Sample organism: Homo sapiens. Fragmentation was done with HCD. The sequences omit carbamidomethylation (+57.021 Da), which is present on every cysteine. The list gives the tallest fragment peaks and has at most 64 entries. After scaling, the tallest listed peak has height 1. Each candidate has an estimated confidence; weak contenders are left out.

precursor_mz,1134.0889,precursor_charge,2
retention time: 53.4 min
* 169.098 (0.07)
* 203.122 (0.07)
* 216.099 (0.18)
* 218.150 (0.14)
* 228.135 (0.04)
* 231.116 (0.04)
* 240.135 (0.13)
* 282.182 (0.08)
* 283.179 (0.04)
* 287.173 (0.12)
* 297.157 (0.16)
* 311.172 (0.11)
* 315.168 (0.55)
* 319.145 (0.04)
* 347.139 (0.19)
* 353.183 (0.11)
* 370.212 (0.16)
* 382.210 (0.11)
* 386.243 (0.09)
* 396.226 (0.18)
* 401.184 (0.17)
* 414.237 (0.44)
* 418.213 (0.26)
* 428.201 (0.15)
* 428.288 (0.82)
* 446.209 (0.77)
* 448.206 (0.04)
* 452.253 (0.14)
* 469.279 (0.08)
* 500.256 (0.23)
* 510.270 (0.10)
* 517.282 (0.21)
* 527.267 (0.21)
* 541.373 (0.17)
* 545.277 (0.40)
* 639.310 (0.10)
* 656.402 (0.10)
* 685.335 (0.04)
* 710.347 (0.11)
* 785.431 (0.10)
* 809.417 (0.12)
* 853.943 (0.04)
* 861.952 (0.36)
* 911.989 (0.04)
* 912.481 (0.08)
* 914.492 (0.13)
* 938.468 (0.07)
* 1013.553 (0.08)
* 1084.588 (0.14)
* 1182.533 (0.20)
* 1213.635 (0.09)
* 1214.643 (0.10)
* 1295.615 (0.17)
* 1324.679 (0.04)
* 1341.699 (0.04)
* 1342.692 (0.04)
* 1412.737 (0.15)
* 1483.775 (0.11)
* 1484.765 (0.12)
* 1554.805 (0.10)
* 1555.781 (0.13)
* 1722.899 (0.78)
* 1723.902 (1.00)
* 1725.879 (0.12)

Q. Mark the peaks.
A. 218.150 is y2; 428.288 is y4; 541.373 is y5; 656.402 is y6; 914.492 is y8; 1013.553 is y9; 1084.588 is y10; 1213.635 is y11; 1341.699 is y12; 1412.737 is y13; 1483.775 is y14; 1554.805 is y15; 1722.899 is y17; 861.952 is y17++; 231.116 is b2; 446.209 is b5; 545.277 is b6; 1324.679 is y12-NH3; 428.201 is b5-H2O; 527.267 is b6-H2O; 203.122 is a2; 418.213 is a5; 517.282 is a6; 169.098 is int(PA); 216.099 is int(SGA); 228.135 is int(GAV); 240.135 is int(PAA); 282.182 is int(PIA); 311.172 is int(PAAA); 315.168 is int(SGAV); 347.139 is int(MSGA); 382.210 is int(PAAAA); 510.270 is int(PAAAAQ); 1214.643 is y11 13C; 1342.692 is y12 13C; 1723.902 is y17 13C

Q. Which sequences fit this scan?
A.
1. VMSGAVPAAAAQEAVEEDIPIAK [99%]

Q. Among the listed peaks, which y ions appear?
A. y2, y4, y5, y6, y8, y9, y10, y11, y12, y13, y14, y15 and y17.

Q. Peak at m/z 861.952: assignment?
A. m/z 861.952: y17++, the last 17 residues (PAAAAQEAVEEDIPIAK), charge 2+.

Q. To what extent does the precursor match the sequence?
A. The calculated m/z is 1134.0830, so the error is +5.2 ppm.